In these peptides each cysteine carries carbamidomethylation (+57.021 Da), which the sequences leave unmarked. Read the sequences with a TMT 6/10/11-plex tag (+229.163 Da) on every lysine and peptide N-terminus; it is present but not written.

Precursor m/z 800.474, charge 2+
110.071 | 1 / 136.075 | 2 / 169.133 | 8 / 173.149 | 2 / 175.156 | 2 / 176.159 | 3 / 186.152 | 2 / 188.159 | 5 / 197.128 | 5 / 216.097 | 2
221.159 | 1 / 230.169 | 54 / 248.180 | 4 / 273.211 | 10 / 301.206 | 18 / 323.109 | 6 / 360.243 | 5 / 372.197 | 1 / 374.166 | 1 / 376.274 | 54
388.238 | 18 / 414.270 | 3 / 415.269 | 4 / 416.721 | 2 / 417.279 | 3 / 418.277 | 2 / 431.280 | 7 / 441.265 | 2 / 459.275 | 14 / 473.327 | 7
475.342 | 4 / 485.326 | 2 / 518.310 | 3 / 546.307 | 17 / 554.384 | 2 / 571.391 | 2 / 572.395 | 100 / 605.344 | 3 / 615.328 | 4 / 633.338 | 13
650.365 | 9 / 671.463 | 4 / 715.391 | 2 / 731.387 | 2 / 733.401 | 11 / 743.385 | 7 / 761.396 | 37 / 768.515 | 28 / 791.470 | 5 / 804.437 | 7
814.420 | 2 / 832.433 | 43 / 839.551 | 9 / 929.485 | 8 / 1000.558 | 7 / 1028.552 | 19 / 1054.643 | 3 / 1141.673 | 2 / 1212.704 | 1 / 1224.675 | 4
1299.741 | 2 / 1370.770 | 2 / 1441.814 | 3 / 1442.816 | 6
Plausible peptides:
#1 ASASSQAPVPVK [99%]
Mods: only the fixed ones | Calculated mass: 1598.9398 Da | Bonds covered: 11 of 11 | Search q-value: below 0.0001 | Species: Mus musculus | Order not fixed by the main ion series: none
Peaks accounted for: 376.27 = y1 | 475.34 = y2 | 572.40 = y3 | 671.46 = y4 | 768.52 = y5 | 839.55 = y6 | 1054.64 = y8 | 1141.67 = y9 | 1212.70 = y10 | 1299.74 = y11 | 301.21 = b1 | 388.24 = b2 | 459.28 = b3 | 546.31 = b4 | 633.34 = b5 | 761.40 = b6 | 832.43 = b7 | 929.49 = b8 | 1028.55 = b9 | 1224.68 = b11 | 554.38 = y3-H2O | 441.27 = b3-H2O | 615.33 = b5-H2O | 743.39 = b6-H2O | 814.42 = b7-H2O | 273.21 = a1 | 360.24 = a2 | 431.28 = a3 | 518.31 = a4 | 605.34 = a5 | 733.40 = a6 | 804.44 = a7 | 1000.56 = a9 | 791.47 = parent-H2O²⁺ | 169.13 = PV-CO internal | 197.13 = PV internal | 216.10 = SQ internal | 374.17 = ASSQ internal | 230.17 = cleaved tag

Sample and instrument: Species: Mus musculus. Conditions of this sample: material: CD4+ T cell blasts; extract: streptavidin affinity purification; mixed: p110δ-AviTag vs control pull-down, unstimulated vs TCR-stimulated. The proteins underwent trypsin digestion. The measurements used Q Exactive Plus as the mass spectrometer and HCD for fragmentation.